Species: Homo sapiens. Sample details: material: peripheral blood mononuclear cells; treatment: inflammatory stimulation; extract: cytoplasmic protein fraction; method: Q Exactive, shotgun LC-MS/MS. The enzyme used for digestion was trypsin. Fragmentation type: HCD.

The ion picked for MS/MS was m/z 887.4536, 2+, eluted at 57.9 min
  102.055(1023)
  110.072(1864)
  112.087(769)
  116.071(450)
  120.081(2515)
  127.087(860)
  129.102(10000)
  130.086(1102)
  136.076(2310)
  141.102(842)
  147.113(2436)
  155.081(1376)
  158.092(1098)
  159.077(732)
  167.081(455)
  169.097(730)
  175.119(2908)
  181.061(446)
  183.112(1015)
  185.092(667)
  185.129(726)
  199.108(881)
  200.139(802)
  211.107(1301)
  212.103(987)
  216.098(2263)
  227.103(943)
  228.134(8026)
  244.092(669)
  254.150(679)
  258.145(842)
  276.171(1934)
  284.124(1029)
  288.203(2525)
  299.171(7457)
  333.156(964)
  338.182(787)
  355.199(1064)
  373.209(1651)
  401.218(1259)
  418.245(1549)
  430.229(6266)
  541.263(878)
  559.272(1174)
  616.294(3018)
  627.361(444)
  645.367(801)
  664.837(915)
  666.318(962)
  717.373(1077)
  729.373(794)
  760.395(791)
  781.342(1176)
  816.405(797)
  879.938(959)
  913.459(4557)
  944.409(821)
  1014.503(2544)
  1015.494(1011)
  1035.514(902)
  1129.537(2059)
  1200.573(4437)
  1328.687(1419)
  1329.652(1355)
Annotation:
147.11 → y1+ +K
373.21 → y3+ +PE
430.23 → y4+ +G
559.27 → y5+ +E
616.29 → y6+ +G
729.37 → y7+ +L
816.41 → y8+ +S
913.46 → y9+ +P
1014.50 → y10+ +T
1129.54 → y11+ +D
1200.57 → y12+ +A
664.84 → y13++ +K
228.13 → b2+ +LN
299.17 → b3+ +A
645.37 → b6+ +FKA
760.40 → b7+ +D
129.10 → y1-H2O+
130.09 → y1-NH3+
258.15 → y2-H2O+
355.20 → y3-H2O+
541.26 → y5-H2O+
211.11 → b2-NH3+
627.36 → b6-H2O+
200.14 → a2+
127.09 → GP-CO internal
155.08 → GP internal
167.08 → PS-H2O internal
185.09 → PS internal
199.11 → TP internal
227.10 → PE internal
244.09 → GEG internal
276.17 → FK internal
284.12 → EGP internal
333.16 → NAF internal
418.25 → AFKA internal
102.06 → imm. E
120.08 → imm. F
Proposed peptides:
* LNAFKADTPSLGEGPEK (99%)
Chemical formula: C78H124N20O27 | Calculated monoisotopic mass: 1772.8945 Da | Precursor mass error: -1.0 ppm | Matched intensity: 71% | Protein: Syntaxin-binding protein 2 (STXBP2, Q15833) | Taxon: Homo sapiens | Measured neutral mass: 1772.893 Da | Residues the ladder does not order: L1-N2, P15-E16